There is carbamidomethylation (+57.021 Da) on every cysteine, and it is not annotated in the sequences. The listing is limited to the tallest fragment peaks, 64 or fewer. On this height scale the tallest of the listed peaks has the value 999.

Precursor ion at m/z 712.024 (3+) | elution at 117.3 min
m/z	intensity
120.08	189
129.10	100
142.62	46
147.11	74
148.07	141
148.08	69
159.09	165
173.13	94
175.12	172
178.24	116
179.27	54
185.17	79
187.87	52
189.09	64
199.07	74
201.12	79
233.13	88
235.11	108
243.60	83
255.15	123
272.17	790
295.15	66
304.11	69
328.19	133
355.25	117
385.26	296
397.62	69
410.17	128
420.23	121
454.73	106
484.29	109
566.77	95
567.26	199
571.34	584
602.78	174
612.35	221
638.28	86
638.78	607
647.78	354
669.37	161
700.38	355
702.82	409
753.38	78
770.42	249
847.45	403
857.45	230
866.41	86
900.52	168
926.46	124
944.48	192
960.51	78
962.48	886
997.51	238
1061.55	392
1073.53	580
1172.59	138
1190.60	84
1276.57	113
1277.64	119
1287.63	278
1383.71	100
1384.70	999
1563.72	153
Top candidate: RVVEQGTSSEVDFEWIPR (near certain, 99%)
PTMs: none | Elemental formula: C94H144N26O31 | Monoisotopic mass: 2133.0491 Da | Explained intensity: 59% | Bond coverage: 15 of 17 | Organism: Caenorhabditis elegans | Precursor neutral mass: 2133.050 Da
Marked peaks: 120.08 [b2-NH3++] | 159.09 [imm(W)] | 175.12 [y1] | 189.09 [internal TS] | 255.15 [y2-NH3] | 272.17 [y2] | 328.19 [internal VVE] | 355.25 [b3] | 385.26 [y3] | 420.23 [b8-H2O++] | 484.29 [b4] | 571.34 [y4] | 612.35 [b5] | 669.37 [b6] | 700.38 [y5] | 753.38 [b7-NH3] | 770.42 [b7] | 847.45 [y6] | 857.45 [b8] | 866.41 [b15-H2O++] | 926.46 [b9-H2O] | 944.48 [b9] | 962.48 [y7] | 1061.55 [y8] | 1073.53 [b10] | 1172.59 [b11] | 1190.60 [y9] | 1277.64 [y10] | 1287.63 [b12] | 1563.72 [b14]

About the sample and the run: Source species: Caenorhabditis elegans. Experimental condition: material: whole body; genotype: wild type; treatment: Pseudomonas lurida MYb11; time: 12 h post L4 (young adult); medium: peptone-free medium plates. Proteolytic enzyme: trypsin. Acquisition: HCD on Orbitrap Fusion Lumos.